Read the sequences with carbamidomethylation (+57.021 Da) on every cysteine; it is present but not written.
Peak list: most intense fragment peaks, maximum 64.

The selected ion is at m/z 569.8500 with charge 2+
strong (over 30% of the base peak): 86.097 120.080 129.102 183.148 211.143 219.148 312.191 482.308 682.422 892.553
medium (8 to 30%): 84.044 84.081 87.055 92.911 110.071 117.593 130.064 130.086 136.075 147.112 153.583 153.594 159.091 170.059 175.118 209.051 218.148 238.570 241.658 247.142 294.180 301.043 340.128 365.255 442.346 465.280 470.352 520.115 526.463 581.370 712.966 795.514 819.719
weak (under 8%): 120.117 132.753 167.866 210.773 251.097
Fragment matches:
imm L/I	86.10
imm F	120.08
y1	175.12
internal PI-CO	183.15
internal PI	211.14
a2	219.15
b2	247.14
internal VPP	294.18
internal PIT	312.19
y4-NH3	465.28
y4	482.31
y5	581.37
y6	682.42
y7	795.51
y8	892.55
Suggested sequence: VFPITVPPLR (confidence 99%)
Chemical formula: C56H91N13O12
Precursor error: -4.9 ppm
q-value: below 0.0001
Observed mass: 1137.685 Da
Residues the ladder does not order: V1-F2, P7-L9

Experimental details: Derived from Nitrospira moscoviensis. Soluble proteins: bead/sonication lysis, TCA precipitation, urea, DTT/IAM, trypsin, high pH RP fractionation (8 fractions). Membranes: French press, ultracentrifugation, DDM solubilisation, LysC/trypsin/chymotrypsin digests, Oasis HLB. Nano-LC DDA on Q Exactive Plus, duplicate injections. Sample details: run type: fraction series; strain: M-1; genome: NZ_CP011801.1; material: cells; medium: NOB mineral salts medium with nitrite; setting: membrane bioreactor, steady state; extract: soluble protein fraction, high pH reversed-phase fractionated; fraction: high pH fraction 8. Enzyme used for proteolysis: trypsin.